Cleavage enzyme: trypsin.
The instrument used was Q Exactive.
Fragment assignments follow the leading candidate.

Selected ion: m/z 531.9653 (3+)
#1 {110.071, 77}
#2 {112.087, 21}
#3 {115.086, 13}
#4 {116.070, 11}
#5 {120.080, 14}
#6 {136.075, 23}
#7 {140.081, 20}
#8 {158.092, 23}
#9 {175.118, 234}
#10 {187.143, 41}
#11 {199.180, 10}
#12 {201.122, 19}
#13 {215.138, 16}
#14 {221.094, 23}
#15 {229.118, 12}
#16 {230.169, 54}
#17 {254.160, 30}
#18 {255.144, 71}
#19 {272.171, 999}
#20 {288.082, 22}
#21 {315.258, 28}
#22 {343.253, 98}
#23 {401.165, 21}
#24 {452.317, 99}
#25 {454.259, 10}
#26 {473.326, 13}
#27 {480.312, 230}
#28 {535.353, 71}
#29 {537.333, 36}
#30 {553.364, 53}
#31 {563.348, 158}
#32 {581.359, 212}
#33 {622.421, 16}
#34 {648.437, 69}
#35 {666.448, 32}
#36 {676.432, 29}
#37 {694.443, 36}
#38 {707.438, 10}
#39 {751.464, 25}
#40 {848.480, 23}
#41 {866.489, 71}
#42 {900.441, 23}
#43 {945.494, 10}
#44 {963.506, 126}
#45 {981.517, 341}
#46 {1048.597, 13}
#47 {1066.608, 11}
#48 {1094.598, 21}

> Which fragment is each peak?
{"y1+ +R": 175.12, "y2+ +P": 272.17, "y8+": 900.44, "b1+ +[TMT6plex]-L": 343.25, "b2+ +H": 480.31, "b3+ +T": 581.36, "b4+ +L": 694.44, "b5+ +G": 751.46, "b6+ +D": 866.49, "b7+ +D": 981.52, "b8+ +L": 1094.60, "y1-NH3+": 158.09, "y2-H2O+": 254.16, "y2-NH3+": 255.14, "b3-H2O+": 563.35, "b4-H2O+": 676.43, "b6-H2O+": 848.48, "b7-H2O+": 963.51, "a1+": 315.26, "a2+": 452.32, "a3+": 553.36, "a4+": 666.45, "a8+": 1066.61, "internal-TL-CO": 187.14, "internal-DL-CO": 201.12, "internal-TL": 215.14, "internal-DL": 229.12, "internal-GDD": 288.08, "internal-LGDD": 401.17, "immonium H": 110.07, "immonium R-NH3": 112.09, "intact tag": 230.17}

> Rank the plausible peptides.
[TMT6plex]-LHTLGDDLLDPR
Posterior probability: 99%
Alternative assignments: none

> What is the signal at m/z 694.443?
That peak, m/z 694.443, is b4+: the first 4 residues (LHTL), charge 1+.